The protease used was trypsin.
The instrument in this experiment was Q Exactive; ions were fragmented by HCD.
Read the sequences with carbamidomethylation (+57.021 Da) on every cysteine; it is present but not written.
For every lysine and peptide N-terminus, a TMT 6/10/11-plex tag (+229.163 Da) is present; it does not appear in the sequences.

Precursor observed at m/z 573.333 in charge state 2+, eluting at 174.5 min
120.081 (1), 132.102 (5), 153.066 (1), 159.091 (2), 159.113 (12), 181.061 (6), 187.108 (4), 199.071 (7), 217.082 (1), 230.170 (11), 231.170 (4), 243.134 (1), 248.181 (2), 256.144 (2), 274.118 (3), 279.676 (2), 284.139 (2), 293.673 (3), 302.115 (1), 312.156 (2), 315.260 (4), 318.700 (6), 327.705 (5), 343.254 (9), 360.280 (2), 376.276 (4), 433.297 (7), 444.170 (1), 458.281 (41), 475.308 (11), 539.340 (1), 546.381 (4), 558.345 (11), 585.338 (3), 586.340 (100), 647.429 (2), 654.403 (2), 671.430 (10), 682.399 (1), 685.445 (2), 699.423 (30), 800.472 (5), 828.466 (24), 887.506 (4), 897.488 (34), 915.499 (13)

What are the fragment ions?
132.102 y1 +I; 231.170 y2 +V; 343.254 b1 +L; 458.281 b2 +D; 586.340 b3 +Q; 699.423 b4 +I; 828.466 b5 +E; 915.499 b6 +S; 682.399 b4-NH3; 897.488 b6-H2O; 315.260 a1; 558.345 a3; 671.430 a4; 800.472 a5; 887.506 a6; 159.113 SV-CO internal; 187.108 SV internal; 199.071 ES-H2O internal; 217.082 ES internal; 243.134 IE internal; 230.170 intact tag

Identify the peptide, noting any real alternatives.
LDQIESVI
Certainty: secure, 99%
Alternative assignments: none found

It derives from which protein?
Inter-alpha-trypsin inhibitor heavy chain H2 (ITIH2, P19823), residues 538 to 545.

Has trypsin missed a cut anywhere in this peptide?
The peptide contains none.

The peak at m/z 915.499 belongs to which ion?
The peak at m/z 915.499 belongs to b6, i.e. the first 6 residues (LDQIES), charge 1+.